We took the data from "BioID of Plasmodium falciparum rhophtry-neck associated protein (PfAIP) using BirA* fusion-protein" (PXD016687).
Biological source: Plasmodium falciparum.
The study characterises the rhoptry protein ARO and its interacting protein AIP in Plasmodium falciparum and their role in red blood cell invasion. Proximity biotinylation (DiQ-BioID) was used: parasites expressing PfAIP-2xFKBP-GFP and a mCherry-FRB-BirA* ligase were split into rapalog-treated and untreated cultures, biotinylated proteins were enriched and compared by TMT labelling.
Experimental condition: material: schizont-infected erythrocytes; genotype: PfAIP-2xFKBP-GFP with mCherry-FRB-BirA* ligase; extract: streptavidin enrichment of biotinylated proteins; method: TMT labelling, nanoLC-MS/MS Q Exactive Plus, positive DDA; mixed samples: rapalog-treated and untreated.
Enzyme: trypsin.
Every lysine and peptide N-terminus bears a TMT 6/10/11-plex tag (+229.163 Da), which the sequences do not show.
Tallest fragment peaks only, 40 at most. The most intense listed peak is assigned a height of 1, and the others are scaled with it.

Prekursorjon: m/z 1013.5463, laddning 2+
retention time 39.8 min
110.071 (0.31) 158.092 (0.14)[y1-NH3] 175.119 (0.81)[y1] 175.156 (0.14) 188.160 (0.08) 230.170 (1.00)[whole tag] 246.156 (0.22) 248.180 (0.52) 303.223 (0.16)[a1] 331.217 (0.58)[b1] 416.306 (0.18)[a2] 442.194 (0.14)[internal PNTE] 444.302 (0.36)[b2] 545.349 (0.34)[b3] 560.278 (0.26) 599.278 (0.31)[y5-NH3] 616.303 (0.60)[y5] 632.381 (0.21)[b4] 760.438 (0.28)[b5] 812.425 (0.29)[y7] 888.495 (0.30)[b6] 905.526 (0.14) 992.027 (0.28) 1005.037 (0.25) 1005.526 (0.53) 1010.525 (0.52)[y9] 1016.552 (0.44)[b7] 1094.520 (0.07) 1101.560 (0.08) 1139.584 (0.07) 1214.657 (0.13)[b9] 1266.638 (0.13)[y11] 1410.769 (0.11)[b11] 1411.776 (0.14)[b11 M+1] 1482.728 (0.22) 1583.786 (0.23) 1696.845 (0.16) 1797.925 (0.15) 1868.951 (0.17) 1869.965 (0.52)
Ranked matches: {"TLTSQQQPTPVPNTER": "firm, 99%"}
Modified residues: only the fixed ones
Chemical formula: C83[13C]4H145N24[15N]O30
Calculated monoisotopic mass: 2025.0694 Da
Mass error: +4.3 ppm
Explained intensity: 62%
Bond coverage: 10 of 15
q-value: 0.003
Protein: Kelch domain-containing protein, putative (PF3D7_1125800, Q8IIA6)
Location: 41-56
Observed mass: 2025.078 Da
Residues the ladder does not order: P8-T9, P10-V11, P12-E15